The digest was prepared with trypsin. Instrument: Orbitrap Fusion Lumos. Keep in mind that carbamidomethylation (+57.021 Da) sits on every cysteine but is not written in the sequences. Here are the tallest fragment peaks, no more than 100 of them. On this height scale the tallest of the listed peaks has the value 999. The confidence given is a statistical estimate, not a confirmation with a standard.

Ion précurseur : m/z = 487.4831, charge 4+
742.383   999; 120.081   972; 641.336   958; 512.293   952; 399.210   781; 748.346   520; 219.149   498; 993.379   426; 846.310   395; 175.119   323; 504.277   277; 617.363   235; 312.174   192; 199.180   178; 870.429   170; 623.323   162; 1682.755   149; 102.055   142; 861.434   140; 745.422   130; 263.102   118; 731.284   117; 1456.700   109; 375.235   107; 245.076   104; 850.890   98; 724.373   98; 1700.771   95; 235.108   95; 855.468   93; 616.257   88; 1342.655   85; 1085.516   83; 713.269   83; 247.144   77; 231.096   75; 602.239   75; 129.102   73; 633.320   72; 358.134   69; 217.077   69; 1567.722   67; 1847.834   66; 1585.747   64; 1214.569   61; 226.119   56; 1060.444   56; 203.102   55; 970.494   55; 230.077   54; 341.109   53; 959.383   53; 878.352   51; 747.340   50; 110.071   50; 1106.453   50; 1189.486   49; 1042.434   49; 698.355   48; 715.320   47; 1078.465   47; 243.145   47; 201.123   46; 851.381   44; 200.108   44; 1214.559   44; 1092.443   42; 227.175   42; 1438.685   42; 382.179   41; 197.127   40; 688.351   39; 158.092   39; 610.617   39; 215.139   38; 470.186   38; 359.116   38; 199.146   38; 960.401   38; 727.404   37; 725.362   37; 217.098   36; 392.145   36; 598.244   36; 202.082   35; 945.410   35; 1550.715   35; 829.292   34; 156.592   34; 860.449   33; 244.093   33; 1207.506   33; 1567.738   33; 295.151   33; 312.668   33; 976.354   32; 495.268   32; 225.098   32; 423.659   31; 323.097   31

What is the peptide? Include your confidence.
VFDENKEDDLTELSHR (confidence 0.99)

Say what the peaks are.
102.055 [immonium E]; 110.071 [immonium H]; 120.081 [immonium F]; 156.592 [y2^2]; 158.092 [y1-NH3]; 175.119 [y1]; 197.127 [internal-LT-H2O]; 200.108 [y3^2]; 201.123 [internal-LS]; 203.102 [internal-TE-CO]; 215.139 [internal-LT]; 219.149 [a2]; 225.098 [internal-SH]; 231.096 [internal-TE]; 235.108 [internal-FD-CO]; 243.145 [internal-NK]; 244.093 [internal-EN]; 245.076 [internal-DE]; 247.144 [b2]; 263.102 [internal-FD]; 295.151 [y2-NH3]; 312.174 [y2]; 382.179 [y3-NH3]; 392.145 [internal-FDE]; 399.210 [y3]; 495.268 [y4-NH3]; 512.293 [y4]; 623.323 [y5-H2O]; 641.336 [y5]; 724.373 [y6-H2O]; 725.362 [y6-NH3]; 742.383 [y6]; 850.890 [y14^2]; 855.468 [y7]; 960.401 [b8-NH3]; 970.494 [y8]; 1085.516 [y9]; 1092.443 [b9]; 1214.569 [y10]; 1342.655 [y11]; 1438.685 [y12-H2O]; 1456.700 [y12]; 1567.738 [y13-H2O]; 1585.747 [y13]; 1682.755 [y14-H2O]; 1700.771 [y14]; 1847.834 [y15]

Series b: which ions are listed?
b2 and b9.